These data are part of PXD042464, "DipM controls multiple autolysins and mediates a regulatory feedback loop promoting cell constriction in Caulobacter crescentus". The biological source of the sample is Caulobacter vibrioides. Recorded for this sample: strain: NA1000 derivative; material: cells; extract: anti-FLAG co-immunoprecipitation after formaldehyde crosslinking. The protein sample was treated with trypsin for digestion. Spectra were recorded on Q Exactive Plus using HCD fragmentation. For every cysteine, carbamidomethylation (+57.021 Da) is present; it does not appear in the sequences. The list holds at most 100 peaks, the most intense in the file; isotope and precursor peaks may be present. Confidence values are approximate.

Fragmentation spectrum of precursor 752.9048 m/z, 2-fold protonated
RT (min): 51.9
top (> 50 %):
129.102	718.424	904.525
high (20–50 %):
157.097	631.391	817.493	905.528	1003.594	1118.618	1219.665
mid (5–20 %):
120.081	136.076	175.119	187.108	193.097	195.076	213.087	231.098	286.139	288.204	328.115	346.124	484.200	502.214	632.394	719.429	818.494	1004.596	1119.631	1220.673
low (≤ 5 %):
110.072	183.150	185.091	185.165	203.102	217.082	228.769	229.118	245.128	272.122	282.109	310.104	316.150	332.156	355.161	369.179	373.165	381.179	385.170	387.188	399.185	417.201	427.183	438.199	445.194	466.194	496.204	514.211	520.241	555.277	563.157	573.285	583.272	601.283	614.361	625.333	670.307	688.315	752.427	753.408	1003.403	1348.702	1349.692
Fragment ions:
175.119  y1+
288.204  y2+
631.391  y5+
718.424  y6+
817.493  y7+
904.525  y8+
1003.594  y9+
1118.618  y10+
1219.665  y11+
1348.702  y12+
157.097  b2+
286.139  b3+
387.188  b4+
502.214  b5+
601.283  b6+
688.315  b7+
614.361  y5-NH3+
369.179  b4-H2O+
484.200  b5-H2O+
583.272  b6-H2O+
670.307  b7-H2O+
129.102  a2+
573.285  a6+
185.091  int. SP
187.108  int. VS
203.102  int. ET-CO
213.087  int. ET-H2O
217.082  int. TD
229.118  int. VE
231.098  int. ET
245.128  int. PF
316.150  int. TDV
328.115  int. ETD-H2O
346.124  int. ETD
445.194  int. VETD
120.081  F immonium
632.394  y5+ isotope
719.429  y6+ isotope
818.494  y7+ isotope
905.528  y8+ isotope
1004.596  y9+ isotope
1119.631  y10+ isotope
1220.673  y11+ isotope
Suggested sequence: GVETDVSVSPFVLR
Posterior probability: 0.99
Alternative assignments: n/a
Modified residues: none
Formula: C67H109N17O22
Backbone bonds with an ion: 10 of 13
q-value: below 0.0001
Protein: Serine protease, peptidase family S9A (CCNA_03802, A0A0H3CD87)
Species: Caulobacter vibrioides
Neutral mass: 1503.795 Da
Order not shown by the fragments: G1-V2, P10-V12